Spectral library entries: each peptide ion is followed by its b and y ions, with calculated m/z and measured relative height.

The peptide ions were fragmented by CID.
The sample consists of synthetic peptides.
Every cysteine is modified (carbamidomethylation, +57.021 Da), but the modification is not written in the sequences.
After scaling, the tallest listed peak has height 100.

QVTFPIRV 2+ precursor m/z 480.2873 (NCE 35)
228.134 38 b2
242.666 3 y4^2+
274.187 26 y2
316.200 17 y5^2+
329.182 8 b3
366.724 46 y6^2+
387.271 15 y3
416.258 3 y7^2+
421.748 21 b7^2+
484.324 97 y4
631.393 32 y5
686.387 3 b6
732.440 100 y6
842.488 3 b7

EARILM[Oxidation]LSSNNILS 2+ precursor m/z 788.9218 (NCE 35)
357.188 2 b3
470.272 2 b4
566.295 2 b10^2+
583.356 7 b5
623.316 23 b11^2+
647.336 6 y6
679.858 100 b12^2+
688.882 2 y12^2+
724.401 2 y13^2+
730.392 7 b6
734.368 6 y7
736.401 65 b13^2+
843.476 16 b7
847.452 3 y8
930.508 12 b8
994.487 3 y9
1017.540 2 b9
1107.571 1 y10
1131.583 3 b10
1220.656 1 y11
1245.626 3 b11
1358.710 6 b12

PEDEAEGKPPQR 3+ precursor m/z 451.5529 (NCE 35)
175.119 2 y1
200.619 2 y3^2+
227.103 9 b2
249.145 32 y4^2+
303.178 1 y2
313.193 2 y5^2+
342.130 39 b3
400.230 16 y3
406.225 2 y7^2+
428.688 4 b8^2+
441.743 20 y8^2+
471.172 6 b4
477.214 2 b9^2+
497.283 100 y4
506.265 8 y9^2+
525.741 3 b10^2+
542.209 6 b5
563.778 57 y10^2+
589.770 2 b11^2+
625.378 2 y5
628.299 38 y11^2+
671.252 19 b6
682.399 3 y6
728.273 7 b7
856.368 6 b8

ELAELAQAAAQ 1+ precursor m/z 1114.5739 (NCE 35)
488.246 5 y5
556.298 1 b5
559.283 4 y6
627.335 5 b6
672.367 2 y7
755.393 10 b7
801.410 3 y8
826.430 36 b8
872.447 3 y9
897.468 69 b9
968.505 100 b10
985.531 2 y10

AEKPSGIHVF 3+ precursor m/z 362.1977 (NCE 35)
166.086 30 y1
201.087 20 b2
201.610 2 y3^2+
257.137 4 b5^2+
258.152 2 y4^2+
265.155 18 y2
285.648 2 b6^2+
286.663 4 y5^2+
329.182 2 b3
330.179 2 y6^2+
342.190 1 b7^2+
378.706 4 y7^2+
402.214 12 y3
410.719 77 b8^2+
442.753 95 y8^2+
460.253 66 b9^2+
507.274 100 y9^2+
513.267 2 b5
515.298 3 y4
570.288 1 b6
572.319 7 y5
659.351 2 y6
683.372 3 b7
756.404 11 y7

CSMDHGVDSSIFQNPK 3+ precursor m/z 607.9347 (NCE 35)
243.637 3 y4^2+
244.166 4 y2
248.070 4 b2
316.102 2 b5^2+
317.171 4 y5^2+
344.613 3 b6^2+
358.208 6 y3
373.713 15 y6^2+
379.110 2 b3
394.147 4 b7^2+
417.229 2 y7^2+
451.660 13 b8^2+
460.745 5 y8^2+
486.267 21 y4
494.137 11 b4
495.176 8 b9^2+
518.259 4 y9^2+
538.692 21 b10^2+
567.793 6 y10^2+
595.234 23 b11^2+
596.304 87 y11^2+
631.196 3 b5
633.336 100 y5
664.833 1 y12^2+
668.768 11 b12^2+
688.218 2 b6
732.798 8 b13^2+
746.420 27 y6
787.286 11 b7
787.867 7 y14^2+
789.819 8 b14^2+
831.383 21 y15^2+
833.452 8 y7
838.346 4 b15^2+
902.313 9 b8
920.484 4 y8
989.345 3 b9
1035.510 3 y9
1076.377 7 b10
1189.461 3 b11